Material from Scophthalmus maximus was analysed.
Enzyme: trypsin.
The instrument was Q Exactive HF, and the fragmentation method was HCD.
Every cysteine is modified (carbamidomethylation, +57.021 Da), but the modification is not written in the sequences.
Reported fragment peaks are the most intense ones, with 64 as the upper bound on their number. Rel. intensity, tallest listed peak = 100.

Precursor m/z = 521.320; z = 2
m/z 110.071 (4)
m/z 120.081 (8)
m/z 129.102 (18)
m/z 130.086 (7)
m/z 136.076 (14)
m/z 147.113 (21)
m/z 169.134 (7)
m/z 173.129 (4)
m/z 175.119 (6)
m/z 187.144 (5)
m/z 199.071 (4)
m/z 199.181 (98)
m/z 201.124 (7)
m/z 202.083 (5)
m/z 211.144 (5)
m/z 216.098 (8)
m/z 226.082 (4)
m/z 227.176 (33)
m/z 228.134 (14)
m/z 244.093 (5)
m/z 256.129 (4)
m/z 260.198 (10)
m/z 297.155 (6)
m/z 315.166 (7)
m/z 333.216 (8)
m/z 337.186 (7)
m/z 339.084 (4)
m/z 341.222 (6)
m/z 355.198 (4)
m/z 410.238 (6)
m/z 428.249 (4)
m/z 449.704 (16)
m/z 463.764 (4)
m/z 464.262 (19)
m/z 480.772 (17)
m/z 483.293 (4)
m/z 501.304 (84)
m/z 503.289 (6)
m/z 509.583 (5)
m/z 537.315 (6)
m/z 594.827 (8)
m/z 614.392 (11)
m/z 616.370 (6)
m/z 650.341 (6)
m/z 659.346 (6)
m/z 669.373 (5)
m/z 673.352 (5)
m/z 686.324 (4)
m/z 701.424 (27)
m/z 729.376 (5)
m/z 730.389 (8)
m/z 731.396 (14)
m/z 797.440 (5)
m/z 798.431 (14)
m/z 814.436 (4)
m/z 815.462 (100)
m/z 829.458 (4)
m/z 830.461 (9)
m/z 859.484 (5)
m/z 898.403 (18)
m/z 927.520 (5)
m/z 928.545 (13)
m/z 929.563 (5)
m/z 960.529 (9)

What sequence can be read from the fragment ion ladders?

At charge 2+, a precursor m/z of 521.320 gives a neutral mass of 1040.625 Da.

Stepping through the y ions from the C-terminus, beginning from water plus a proton (19.018):
y1 147.113: +128.095 = K
y3 333.216: +186.103 = possibly S + V
y5 501.304: +168.088 = possibly A + P
y6 614.392: +113.088 = L/I
y7 701.424: +87.032 = S
y8 815.462: +114.038 = N
y9 928.545: +113.083 = L/I
From: last y ion; to: whole peptide (MH+); difference: 113.09 = L/I

The b ladder begins at 1.007 (a proton) and is read from the N-terminus:
b2 227.176: +226.169 = perhaps L/I + L/I
b3 341.222: +114.046 = N
b4 428.249: +87.027 = S

These steps get as far as LLNSL<168.088><186.103>K, leaving the gaps open. L stands for leucine or isoleucine, which have the same mass.

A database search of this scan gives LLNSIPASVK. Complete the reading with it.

Gap 168.088 -> PA (168.090)
Gap 186.103 -> SV (186.100)
Whole peptide: calculated 1040.623 Da, measured 1040.625.

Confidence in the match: confident, 99%
Interpreted peaks: 129.102 = y1-H2O+, 130.086 = y1-NH3+, 147.113 = y1+, 173.129 = internal SI-CO, 199.181 = a2+, 201.124 = internal SI, 202.083 = internal NS, 211.144 = internal IP, 227.176 = b2+, 228.134 = internal LN, 256.129 = internal PAS, 297.155 = internal LNS-H2O, 315.166 = internal LNS, 333.216 = y3+, 341.222 = b3+, 355.198 = internal PASV, 410.238 = b4-H2O+, 428.249 = b4+, 483.293 = y5-H2O+, 501.304 = y5+, 614.392 = y6+, 701.424 = y7+, 797.440 = y8-H2O+, 798.431 = y8-NH3+, 815.462 = y8+, 928.545 = y9+